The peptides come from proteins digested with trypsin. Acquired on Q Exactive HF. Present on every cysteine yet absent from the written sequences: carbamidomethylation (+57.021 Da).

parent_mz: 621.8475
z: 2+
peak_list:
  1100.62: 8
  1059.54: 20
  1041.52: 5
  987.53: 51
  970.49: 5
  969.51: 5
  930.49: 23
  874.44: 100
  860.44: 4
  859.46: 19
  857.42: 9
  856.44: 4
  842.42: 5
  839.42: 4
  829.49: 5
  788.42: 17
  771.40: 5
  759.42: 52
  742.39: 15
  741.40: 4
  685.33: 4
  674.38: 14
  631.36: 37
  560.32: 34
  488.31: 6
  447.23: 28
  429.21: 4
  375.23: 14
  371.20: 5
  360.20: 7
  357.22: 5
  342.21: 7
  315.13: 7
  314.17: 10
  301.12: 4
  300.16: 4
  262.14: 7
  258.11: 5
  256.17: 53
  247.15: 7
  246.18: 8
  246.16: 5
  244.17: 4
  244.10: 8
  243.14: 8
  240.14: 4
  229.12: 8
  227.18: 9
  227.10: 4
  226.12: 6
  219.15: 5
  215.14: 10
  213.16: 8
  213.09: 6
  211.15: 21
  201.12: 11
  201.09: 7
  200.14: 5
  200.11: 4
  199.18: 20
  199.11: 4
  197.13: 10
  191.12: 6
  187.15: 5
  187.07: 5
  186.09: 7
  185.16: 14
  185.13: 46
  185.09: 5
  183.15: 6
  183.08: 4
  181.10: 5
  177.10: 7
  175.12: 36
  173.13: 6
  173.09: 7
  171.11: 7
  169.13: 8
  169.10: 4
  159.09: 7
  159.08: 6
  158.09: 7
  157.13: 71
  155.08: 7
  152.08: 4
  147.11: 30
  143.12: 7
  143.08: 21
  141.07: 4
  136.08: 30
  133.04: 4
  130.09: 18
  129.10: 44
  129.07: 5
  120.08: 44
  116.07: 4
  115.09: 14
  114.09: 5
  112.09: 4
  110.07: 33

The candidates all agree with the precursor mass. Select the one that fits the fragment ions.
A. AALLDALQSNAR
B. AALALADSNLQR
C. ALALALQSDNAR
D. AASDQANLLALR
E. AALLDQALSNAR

E, that is, AALLDQALSNAR. b and y ions that find a matching peak: 10 for A, 5 for B, 7 for C, 3 for D and 12 for E.

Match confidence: 99%
Peak annotations:
immonium R-NH3: 112.09
a2: 115.09
b2: 143.08
y1-NH3: 158.09
y1: 175.12
y2: 246.16
b3: 256.17
internal-DQA: 315.13
y3: 360.20
y8-NH3^2: 429.21
y4: 447.23
y5: 560.32
y6: 631.36
y7-H2O: 741.40
y7-NH3: 742.39
y7: 759.42
y8-H2O: 856.44
y8-NH3: 857.42
y8: 874.44
y9: 987.53
y10: 1100.62